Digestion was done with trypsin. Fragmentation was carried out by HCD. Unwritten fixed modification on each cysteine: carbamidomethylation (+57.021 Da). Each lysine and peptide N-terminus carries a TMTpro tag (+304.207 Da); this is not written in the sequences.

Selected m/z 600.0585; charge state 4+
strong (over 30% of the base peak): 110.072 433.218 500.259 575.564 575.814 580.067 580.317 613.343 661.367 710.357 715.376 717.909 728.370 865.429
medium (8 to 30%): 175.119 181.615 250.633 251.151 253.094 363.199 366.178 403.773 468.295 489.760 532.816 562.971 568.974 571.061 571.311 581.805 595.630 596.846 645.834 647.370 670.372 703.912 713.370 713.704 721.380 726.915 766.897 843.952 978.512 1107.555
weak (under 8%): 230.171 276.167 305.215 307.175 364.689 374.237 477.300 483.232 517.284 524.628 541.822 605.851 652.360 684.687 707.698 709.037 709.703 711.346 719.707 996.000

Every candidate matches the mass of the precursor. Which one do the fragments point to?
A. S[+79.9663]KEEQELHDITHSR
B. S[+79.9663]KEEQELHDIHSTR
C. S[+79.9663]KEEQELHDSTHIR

Option B.

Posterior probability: 0.99
Peak identities: 175.119: y1, 276.167: y2, 363.199: y3, 500.259: y4, 250.633: y4++, 613.343: y5, 307.175: y5++, 728.370: y6, 364.689: y6++, 865.429: y7, 433.218: y7++, 978.512: y8, 489.760: y8++, 1107.555: y9, 517.284: b3++, 581.805: b4++, 645.834: b5++, 710.357: b6++, 766.897: b7++, 595.630: b9+++, 483.232: y4-NH3, 711.346: y6-NH3, 403.773: b2-H3PO4++, 468.295: b3-H3PO4++, 532.816: b4-H3PO4++, 596.846: b5-H3PO4++, 661.367: b6-H3PO4++, 717.909: b7-H3PO4++, 843.952: b9-H3PO4++, 575.564: prec-H3PO4++++, 251.151: int. LH, 253.094: int. HD, 366.178: int. LHD, 110.072: Imm-H, 305.215: intact tag, 575.814: prec-H3PO4++++ iso1